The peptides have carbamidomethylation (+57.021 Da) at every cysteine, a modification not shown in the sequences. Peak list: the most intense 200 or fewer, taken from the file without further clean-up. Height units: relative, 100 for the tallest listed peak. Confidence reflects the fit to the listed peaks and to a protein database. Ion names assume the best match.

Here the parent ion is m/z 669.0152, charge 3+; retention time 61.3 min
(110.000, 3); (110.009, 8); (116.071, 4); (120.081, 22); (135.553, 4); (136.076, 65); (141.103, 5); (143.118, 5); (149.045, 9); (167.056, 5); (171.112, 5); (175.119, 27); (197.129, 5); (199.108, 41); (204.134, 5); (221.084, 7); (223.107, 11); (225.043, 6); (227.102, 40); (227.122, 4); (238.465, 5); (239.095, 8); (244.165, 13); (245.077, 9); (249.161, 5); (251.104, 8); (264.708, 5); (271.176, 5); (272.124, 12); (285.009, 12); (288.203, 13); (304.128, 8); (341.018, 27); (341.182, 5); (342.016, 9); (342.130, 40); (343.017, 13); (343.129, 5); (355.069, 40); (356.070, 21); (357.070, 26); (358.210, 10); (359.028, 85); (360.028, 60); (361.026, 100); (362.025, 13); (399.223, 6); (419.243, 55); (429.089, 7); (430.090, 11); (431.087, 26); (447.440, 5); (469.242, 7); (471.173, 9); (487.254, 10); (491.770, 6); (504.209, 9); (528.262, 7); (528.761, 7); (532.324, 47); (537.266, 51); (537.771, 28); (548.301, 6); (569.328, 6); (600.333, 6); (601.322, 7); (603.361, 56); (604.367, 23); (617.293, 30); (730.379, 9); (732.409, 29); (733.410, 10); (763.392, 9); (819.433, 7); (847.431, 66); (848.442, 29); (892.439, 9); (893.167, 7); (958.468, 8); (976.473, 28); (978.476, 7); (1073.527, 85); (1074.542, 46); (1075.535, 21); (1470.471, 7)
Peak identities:
y1 +R 175.119
y2 +L 288.203
y3 +M 419.243
y4 +L 532.324
y5 +A 603.361
y6 +E 732.409
y7 +D 847.431
y8 +E 976.473
y9 +P 1073.527
y9(2+) 537.266
b3 +VGD 272.124
b6 +LLA 569.328
b8 +SY 819.433
y2-NH3 271.176
y8-H2O 958.468
y9-H2O(2+) 528.262
y9-NH3(2+) 528.761
int PE-CO 199.108
int SY-CO 223.107
int PE 227.102
int ED 245.077
int SY 251.104
int PED 342.130
int GDLL 399.223
int PEDE 471.173
imm(Y) 136.076
y9(2+) iso1 537.771
y5 iso1 604.367
y6 iso1 733.410
y7 iso1 848.442
Proposed sequence: VGDLLASYIPEDEALMLR
Confidence in the match: confident
Calculated mass: 2004.0238 Da
Protein: Sodium channel modifier 1 (SCNM1, Q9BWG6)
Location: 21-38
Organism: Homo sapiens
Precursor neutral mass: 2004.024 Da
Order not fixed by the main ion series: V1-D3, L4-A6, S7-Y8

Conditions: Sample: Homo sapiens. Cleavage enzyme: trypsin. Fragmentation was done with HCD.